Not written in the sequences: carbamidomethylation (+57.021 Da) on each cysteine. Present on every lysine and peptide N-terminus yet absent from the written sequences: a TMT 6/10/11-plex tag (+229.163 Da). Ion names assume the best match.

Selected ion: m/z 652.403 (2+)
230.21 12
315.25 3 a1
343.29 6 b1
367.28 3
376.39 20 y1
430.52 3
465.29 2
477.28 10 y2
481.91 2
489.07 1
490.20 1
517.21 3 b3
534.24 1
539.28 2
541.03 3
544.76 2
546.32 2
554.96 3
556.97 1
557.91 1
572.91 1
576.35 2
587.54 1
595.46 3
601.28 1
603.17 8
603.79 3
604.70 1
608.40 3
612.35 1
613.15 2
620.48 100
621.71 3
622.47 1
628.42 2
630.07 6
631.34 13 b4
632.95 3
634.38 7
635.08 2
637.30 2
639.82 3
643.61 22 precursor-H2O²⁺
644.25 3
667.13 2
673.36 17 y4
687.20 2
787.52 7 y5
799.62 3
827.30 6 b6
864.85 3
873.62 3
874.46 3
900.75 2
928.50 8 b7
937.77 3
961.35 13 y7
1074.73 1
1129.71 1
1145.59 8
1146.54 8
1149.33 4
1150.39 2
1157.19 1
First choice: ISSNPVTK (confidence 99%)
Modified residues: only the fixed ones
Formula: C52[13C]8H104N12[15N]2O17
Calculated mass: 1302.7913 Da
Intensity explained: 34%
Bond coverage: 5 of 7
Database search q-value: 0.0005
Observed mass: 1302.791 Da

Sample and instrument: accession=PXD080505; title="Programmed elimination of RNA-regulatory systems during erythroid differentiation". The study covers Homo sapiens and Mus musculus. The sample: material: sorted blood reticulocytes; method: TMT multiplexed, SPS-MS3 with FAIMS; fraction: BPRP fraction 11. Digestion protease: trypsin. The technique used to fragment the peptides was CID. Expect fragment mass errors of up to 0.5 m/z.